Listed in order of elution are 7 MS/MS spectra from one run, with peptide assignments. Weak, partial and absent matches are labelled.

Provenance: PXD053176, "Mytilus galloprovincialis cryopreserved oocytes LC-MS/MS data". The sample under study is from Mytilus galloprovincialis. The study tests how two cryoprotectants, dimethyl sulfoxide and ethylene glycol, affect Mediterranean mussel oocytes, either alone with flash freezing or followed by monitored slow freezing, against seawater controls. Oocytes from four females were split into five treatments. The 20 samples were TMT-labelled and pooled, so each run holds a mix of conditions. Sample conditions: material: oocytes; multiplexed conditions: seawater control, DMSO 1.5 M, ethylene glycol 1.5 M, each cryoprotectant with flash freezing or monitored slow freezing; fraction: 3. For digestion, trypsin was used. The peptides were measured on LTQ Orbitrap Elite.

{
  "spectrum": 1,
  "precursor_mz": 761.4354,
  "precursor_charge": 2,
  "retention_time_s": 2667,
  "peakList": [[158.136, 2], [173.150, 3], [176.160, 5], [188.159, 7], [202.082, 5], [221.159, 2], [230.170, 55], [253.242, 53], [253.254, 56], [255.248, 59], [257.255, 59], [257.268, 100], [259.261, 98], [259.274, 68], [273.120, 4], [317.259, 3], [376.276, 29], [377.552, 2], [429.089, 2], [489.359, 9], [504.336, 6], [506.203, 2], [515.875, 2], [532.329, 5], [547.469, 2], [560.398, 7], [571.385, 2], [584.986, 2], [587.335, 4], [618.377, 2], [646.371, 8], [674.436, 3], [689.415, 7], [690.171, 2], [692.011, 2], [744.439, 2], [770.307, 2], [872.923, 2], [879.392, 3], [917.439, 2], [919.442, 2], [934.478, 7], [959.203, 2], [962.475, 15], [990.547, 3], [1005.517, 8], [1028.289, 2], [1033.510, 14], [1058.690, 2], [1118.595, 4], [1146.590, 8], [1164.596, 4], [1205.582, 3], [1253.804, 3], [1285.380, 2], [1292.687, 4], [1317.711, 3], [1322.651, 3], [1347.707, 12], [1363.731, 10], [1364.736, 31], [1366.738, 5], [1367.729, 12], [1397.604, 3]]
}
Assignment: SSK(+229.16)NDSNAIK(+229.16), fairly confident, 85%
Matched intensity: 22%
Bonds covered: 6 of 9
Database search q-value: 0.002
From protein: ADP/ATP translocase (MGAL_10B012675, A0A8B6GV47)
Location: 101-110
Order not fixed by the main ion series: S1-K3, D5-S6
Fragment ions: cleaved tag 230.170, y1 376.276, y2 489.359, a3 504.336, b3 532.329, y3 560.398, a4 618.377, b4 646.371, y4 674.436, y5-NH3 744.439, a7 934.478, b7 962.475, y7 990.547, a8 1005.517, b8 1033.510, a9 1118.595, b9 1146.590

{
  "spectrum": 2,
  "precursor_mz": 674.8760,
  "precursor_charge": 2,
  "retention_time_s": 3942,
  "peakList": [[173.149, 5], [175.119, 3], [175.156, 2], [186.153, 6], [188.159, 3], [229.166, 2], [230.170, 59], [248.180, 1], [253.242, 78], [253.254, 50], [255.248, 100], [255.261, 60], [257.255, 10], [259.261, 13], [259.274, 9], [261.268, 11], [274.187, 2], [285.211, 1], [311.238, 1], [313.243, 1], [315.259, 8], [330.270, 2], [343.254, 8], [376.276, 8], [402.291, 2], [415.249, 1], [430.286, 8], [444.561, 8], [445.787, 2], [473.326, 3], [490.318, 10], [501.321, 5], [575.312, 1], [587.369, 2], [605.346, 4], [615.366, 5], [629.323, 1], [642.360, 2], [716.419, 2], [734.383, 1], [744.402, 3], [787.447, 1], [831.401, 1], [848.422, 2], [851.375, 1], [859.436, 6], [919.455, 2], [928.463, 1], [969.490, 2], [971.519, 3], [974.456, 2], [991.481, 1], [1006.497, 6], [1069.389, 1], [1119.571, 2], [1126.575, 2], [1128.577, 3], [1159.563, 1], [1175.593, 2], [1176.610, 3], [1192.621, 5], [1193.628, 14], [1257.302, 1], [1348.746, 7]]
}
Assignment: (+229.16)-ISANQ(+0.98)DNK(+229.16), fairly confident, 90%
Matched intensity: 26%
Bonds covered: 7 of 7
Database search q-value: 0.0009
From protein: G-protein coupled receptors family 1 profile domain-containing protein (MGAL_10B054697, A0A8B6E5P3)
Location: 127-134
Order not fixed by the main ion series: none
Fragment ions: cleaved tag 230.170, a1 315.259, b1 343.254, y1 376.276, a2 402.291, b2 430.286, a3 473.326, y2 490.318, b3 501.321, a4 587.369, y3 605.346, b4 615.366, y4 734.383, b5 744.402, y5-NH3 831.401, y5 848.422, b6 859.436, y7 1006.497, precursor 1348.746

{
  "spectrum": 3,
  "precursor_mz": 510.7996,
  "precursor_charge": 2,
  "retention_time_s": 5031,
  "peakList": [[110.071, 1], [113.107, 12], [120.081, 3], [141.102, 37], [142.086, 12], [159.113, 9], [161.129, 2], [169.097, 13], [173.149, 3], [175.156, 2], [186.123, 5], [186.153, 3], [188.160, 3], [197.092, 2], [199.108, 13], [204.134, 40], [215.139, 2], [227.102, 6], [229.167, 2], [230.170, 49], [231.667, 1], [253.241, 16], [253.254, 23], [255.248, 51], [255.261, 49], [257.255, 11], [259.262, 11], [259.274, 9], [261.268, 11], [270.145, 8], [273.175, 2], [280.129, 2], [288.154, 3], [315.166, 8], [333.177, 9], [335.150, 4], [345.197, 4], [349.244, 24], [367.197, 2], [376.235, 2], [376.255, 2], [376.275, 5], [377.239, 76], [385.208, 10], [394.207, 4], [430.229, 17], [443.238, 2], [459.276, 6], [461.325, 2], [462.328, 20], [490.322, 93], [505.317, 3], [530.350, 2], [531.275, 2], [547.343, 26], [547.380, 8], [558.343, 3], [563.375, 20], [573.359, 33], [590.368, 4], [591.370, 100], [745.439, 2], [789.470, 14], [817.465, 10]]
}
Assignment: no reliable match

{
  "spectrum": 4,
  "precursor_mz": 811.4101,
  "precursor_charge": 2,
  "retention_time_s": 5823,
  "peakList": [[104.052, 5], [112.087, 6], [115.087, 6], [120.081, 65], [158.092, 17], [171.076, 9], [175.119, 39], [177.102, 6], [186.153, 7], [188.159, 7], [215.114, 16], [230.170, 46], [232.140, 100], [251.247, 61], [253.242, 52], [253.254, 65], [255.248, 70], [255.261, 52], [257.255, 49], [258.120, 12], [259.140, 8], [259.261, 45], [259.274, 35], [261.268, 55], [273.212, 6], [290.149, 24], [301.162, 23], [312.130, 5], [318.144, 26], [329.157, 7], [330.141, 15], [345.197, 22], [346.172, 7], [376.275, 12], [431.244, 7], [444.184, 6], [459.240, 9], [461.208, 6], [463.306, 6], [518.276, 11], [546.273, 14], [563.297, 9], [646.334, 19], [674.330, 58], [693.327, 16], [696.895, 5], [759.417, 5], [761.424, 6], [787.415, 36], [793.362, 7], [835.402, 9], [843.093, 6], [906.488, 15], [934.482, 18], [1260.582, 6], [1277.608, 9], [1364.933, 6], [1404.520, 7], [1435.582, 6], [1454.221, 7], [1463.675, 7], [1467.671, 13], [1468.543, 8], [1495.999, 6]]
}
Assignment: (+229.16)-DNSQLFINNN(+0.98)GR, confident, 99%
Matched intensity: 43%
Bonds covered: 9 of 11
From protein: Ig-like domain-containing protein (MGAL_10B033035, A0A8B6EE65)
Location: 258-269
Order not fixed by the main ion series: I7-N8, N9-N10
Fragment ions: R-NH3 immonium 112.087, F immonium 120.081, y1-NH3 158.092, y1 175.119, y2-NH3 215.114, cleaved tag 230.170, y2 232.140, y3-H2O 329.157, y3-NH3 330.141, b1 345.197, a2 431.244, y4-NH3 444.184, b2 459.240, y4 461.208, a3 518.276, b3 546.273, a4 646.334, b4 674.330, a5 759.417, b5 787.415, y7 835.402, a6 906.488, b6 934.482, y11-NH3 1260.582, y11 1277.608

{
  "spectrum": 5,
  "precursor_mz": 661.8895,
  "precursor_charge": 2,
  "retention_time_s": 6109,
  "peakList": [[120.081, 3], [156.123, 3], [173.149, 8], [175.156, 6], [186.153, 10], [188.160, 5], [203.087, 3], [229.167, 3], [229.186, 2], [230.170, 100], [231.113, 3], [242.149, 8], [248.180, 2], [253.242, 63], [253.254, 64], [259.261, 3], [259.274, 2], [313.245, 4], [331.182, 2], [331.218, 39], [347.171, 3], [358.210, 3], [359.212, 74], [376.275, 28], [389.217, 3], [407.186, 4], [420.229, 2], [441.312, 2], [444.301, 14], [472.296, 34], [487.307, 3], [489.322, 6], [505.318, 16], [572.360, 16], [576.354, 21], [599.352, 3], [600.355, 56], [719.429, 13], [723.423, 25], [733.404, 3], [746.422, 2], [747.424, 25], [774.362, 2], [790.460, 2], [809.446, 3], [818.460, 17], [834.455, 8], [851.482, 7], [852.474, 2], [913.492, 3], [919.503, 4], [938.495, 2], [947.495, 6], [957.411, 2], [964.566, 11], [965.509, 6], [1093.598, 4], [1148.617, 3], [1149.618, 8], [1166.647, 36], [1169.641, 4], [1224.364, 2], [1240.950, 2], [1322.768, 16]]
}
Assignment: (+229.16)-ELQFAEK(+229.16), confident, 99%
Matched intensity: 66%
Bonds covered: 6 of 6
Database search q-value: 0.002
From protein: Uncharacterized protein (MGAL_10B083541, A0A8B6H0J3)
Location: 376-382
Termini: one end was not made by the enzyme
Order not fixed by the main ion series: none
Fragment ions: F immonium 120.081, cleaved tag 230.170, internal LQ 242.149, a1 331.218, internal QFA 347.171, b1 359.212, y1 376.275, internal LQF 389.217, a2 444.301, b2 472.296, y2-H2O 487.307, y2 505.318, a3 572.360, y3 576.354, b3 600.355, a4 719.429, y4 723.423, b4 747.424, a5 790.460, b5 818.460, y5-NH3 834.455, y5 851.482, a6 919.503, b6 947.495, y6 964.566, precursor 1322.768

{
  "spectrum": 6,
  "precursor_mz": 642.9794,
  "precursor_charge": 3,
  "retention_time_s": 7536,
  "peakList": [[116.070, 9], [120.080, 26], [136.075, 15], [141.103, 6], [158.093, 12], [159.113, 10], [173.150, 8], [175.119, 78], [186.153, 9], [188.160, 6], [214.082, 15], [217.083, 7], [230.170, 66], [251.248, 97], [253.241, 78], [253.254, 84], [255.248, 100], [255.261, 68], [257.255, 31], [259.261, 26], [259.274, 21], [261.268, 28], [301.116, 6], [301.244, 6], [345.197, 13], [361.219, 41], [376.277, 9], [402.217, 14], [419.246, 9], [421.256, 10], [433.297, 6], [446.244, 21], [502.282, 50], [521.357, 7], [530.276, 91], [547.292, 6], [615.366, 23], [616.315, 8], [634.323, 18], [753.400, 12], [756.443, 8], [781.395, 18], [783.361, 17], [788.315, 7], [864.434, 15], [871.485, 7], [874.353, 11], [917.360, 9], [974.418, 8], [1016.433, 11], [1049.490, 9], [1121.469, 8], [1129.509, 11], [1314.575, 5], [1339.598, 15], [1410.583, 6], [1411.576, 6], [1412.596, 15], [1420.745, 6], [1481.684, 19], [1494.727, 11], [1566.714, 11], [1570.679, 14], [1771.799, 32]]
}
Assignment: (+229.16)-TDTSFIVESYGDSVR + a sodium ion in place of a proton (+21.982 Da) (site open), fairly confident, 90%
From protein: Uncharacterized protein (MGAL_10B007170, A0A8B6D801)
Location: 83-97
Fragment ions: F immonium 120.080, Y immonium 136.075, y1-NH3 158.093, y1 175.119, cleaved tag 230.170, y3 361.219, b2 446.244, b3 547.292, b4-H2O 616.315, b4 634.323, a5 753.400, b5 781.395, y7 783.361, y8-NH3 917.360, y9-NH3 1016.433, y10-NH3 1129.509, y13 1481.684, b12 1566.714

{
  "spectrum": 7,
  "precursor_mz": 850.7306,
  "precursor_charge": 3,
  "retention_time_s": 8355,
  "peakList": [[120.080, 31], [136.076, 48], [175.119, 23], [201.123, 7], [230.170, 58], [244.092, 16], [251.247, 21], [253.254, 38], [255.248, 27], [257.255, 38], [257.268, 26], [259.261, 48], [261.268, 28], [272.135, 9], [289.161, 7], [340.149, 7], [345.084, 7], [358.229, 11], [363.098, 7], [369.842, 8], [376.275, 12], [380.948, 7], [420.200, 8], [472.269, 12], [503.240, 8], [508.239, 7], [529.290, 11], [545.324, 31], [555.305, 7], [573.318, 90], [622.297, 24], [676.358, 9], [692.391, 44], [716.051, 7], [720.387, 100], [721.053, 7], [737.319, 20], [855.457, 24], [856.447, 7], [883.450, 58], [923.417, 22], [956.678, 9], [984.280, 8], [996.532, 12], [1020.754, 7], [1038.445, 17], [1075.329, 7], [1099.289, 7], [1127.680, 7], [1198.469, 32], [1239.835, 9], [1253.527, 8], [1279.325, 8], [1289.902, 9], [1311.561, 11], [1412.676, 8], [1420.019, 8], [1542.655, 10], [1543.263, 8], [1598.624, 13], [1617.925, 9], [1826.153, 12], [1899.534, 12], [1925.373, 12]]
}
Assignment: (+229.16)-AGNTFYLQDIC(+57.02)N(+0.98)SVDTTMNR, confident, 99%
Matched intensity: 60%
Bonds covered: 15 of 19
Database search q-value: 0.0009
From protein: VWFD domain-containing protein (MGAL_10B024026, A0A8B6HML0)
Location: 653-672
Order not fixed by the main ion series: A1-G2, Q8-D9, S13-V14
Fragment ions: F immonium 120.080, Y immonium 136.076, y1 175.119, cleaved tag 230.170, internal QD 244.092, y2-NH3 272.135, y2 289.161, internal C(+57.02)N(+0.98)S-H2O 345.084, b2 358.229, internal C(+57.02)N(+0.98)S 363.098, y3 420.200, b3 472.269, y4-H2O 503.240, a4 545.324, b4-H2O 555.305, b4 573.318, y5 622.297, a5 692.391, b5 720.387, y6 737.319, a6 855.457, b6 883.450, y8 923.417, b7 996.532, y9 1038.445, y10 1198.469, y11 1311.561